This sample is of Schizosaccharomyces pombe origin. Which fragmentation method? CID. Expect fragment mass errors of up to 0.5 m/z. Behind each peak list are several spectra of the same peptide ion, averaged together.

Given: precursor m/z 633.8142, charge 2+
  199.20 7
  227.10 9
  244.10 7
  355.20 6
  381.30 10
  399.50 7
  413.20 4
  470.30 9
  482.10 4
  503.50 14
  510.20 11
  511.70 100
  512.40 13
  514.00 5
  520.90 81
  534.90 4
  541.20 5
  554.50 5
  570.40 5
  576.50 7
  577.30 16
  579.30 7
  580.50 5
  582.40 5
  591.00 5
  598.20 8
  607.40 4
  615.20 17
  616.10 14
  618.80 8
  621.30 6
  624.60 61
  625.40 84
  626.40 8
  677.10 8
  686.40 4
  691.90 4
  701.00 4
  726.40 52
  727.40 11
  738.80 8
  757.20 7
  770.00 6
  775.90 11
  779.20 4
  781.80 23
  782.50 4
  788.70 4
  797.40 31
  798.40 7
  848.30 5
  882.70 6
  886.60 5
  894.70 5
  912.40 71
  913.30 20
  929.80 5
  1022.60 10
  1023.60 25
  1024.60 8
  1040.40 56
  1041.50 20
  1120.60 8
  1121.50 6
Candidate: LLQDATDEYAK [very strong, 99%]
Modified residues: none
Chemical formula: C55H87N13O21
Bonds covered: 9 of 10
Organism: Schizosaccharomyces pombe
Stretches of unproven order: Y9-A10
Explained peaks:
199.20	a2
227.10	b2
355.20	b3
381.30	y3
470.30	b4
510.20	y4
520.90	y9 2+
541.20	b5
577.30	y10 2+
607.40	y5-H2O
624.60	precursor-H2O 2+
625.40	y5
626.40	y5 iso1
726.40	y6
727.40	y6 iso1
797.40	y7
798.40	y7 iso1
886.60	b8
912.40	y8
913.30	y8 iso1
1022.60	y9-H2O
1023.60	y9-NH3
1024.60	y9-NH3 iso1
1040.40	y9
1041.50	y9 iso1
1120.60	b10
1121.50	b10 iso1